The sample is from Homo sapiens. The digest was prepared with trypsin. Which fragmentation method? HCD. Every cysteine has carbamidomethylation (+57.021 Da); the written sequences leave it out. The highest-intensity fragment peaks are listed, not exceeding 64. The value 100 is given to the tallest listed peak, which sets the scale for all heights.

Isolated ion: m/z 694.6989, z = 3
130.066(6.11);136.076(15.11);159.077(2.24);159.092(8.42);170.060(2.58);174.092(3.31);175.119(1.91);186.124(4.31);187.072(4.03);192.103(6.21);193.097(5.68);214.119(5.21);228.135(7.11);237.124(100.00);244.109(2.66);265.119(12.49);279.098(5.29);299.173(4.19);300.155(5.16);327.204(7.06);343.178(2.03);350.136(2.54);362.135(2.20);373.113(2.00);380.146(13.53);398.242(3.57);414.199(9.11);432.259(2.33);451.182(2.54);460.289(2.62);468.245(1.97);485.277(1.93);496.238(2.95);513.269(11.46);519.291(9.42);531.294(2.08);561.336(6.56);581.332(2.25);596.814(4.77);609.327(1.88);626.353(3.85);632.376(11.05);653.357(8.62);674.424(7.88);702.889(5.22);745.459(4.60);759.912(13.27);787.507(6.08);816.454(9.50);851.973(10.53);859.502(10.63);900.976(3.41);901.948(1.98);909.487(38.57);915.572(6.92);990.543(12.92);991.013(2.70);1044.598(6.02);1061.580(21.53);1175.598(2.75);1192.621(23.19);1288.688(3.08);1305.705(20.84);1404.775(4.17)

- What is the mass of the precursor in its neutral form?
  Applying (m/z − 1.00728) × 3 yields 2081.075 Da.

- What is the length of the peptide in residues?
  Number of residues: 18.

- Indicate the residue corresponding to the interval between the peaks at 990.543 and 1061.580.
  A residue mass of 71.037, that of alanine (A), matches the observed gap of 71.037.

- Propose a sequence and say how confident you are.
  TYDALNVLMAMNIISREK - 99%

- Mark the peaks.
  y3 432.26 | y4 519.29 | y5 632.38 | y6 745.46 | y7 859.50 | y8 990.54 | y9 1061.58 | y9^2 531.29 | y10 1192.62 | y10^2 596.81 | y11 1305.71 | y11^2 653.36 | y12 1404.78 | y12^2 702.89 | y13^2 759.91 | y14^2 816.45 | y15^2 851.97 | y16^2 909.49 | y17^2 991.01 | b2 265.12 | b3 380.15 | b4 451.18 | y10-NH3 1175.60 | y11-NH3 1288.69 | y16-NH3^2 900.98 | b3-H2O 362.14 | a2 237.12 | int. DA-CO 159.08 | int. NV-CO 186.12 | int. DA 187.07 | int. NV 214.12 | int. LN 228.14 | int. YD 279.10 | int. ALN 299.17 | int. DAL 300.16 | int. LNV 327.20 | int. YDA 350.14 | int. ALNV 398.24 | int. DALN 414.20 | imm. Y 136.08

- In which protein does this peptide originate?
  Transcription factor Dp family member 3 (TFDP3, Q5H9I0), residues 164 to 181.

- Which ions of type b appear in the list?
  b2, b3 and b4.